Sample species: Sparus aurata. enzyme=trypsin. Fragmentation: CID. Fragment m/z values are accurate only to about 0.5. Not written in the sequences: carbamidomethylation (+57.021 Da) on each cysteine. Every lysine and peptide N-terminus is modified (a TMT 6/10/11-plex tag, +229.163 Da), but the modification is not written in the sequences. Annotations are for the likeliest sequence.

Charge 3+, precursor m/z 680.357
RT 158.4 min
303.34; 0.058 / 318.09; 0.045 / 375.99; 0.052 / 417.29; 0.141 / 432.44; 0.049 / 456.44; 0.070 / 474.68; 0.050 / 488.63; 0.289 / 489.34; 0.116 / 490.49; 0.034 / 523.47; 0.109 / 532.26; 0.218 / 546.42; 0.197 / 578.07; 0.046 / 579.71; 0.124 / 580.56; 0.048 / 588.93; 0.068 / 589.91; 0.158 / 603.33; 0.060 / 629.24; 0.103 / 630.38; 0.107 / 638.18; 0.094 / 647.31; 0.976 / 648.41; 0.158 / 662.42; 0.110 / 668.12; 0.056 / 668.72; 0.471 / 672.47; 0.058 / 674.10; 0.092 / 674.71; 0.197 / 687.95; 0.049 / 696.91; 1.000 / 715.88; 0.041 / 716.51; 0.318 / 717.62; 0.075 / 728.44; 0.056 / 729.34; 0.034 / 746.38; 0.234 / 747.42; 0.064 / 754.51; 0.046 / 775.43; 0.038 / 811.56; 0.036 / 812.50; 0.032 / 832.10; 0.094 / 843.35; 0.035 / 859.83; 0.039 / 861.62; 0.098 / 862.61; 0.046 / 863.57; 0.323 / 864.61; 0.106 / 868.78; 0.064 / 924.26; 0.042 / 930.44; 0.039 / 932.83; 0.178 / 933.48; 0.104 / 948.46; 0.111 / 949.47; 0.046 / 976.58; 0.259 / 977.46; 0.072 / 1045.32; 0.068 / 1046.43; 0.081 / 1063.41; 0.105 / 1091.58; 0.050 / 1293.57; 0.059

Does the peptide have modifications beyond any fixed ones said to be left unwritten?
No reportable modification.

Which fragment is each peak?
303.34 → y2
417.29 → y3
456.44 → b2
474.68 → y8^2+
523.47 → y9-H2O^2+
532.26 → y4
546.42 → b7^2+
588.93 → y10^2+
589.91 → b8^2+
603.33 → b3
629.24 → y5-H2O
647.31 → y5
648.41 → y5 iso1
662.42 → y11^2+
674.71 → p-H2O^3+
687.95 → b10-H2O^2+
696.91 → b10^2+
716.51 → b4
717.62 → b4 iso1
728.44 → y6-H2O
746.38 → y6
747.42 → y6 iso1
754.51 → b11^2+
843.35 → y7-H2O
863.57 → b5
864.61 → b5 iso1
930.44 → y8-H2O
932.83 → b14^2+
948.46 → y8
949.47 → y8 iso1
976.58 → b6
977.46 → b6 iso1
1046.43 → y9-NH3
1063.41 → y9
1091.58 → b7

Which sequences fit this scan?
ILFIFIDSDVDDNQR
Match probability: 0.99

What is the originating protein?
Protein disulfide-isomerase (P4HB, A0A671TNP4), residues 284 to 298.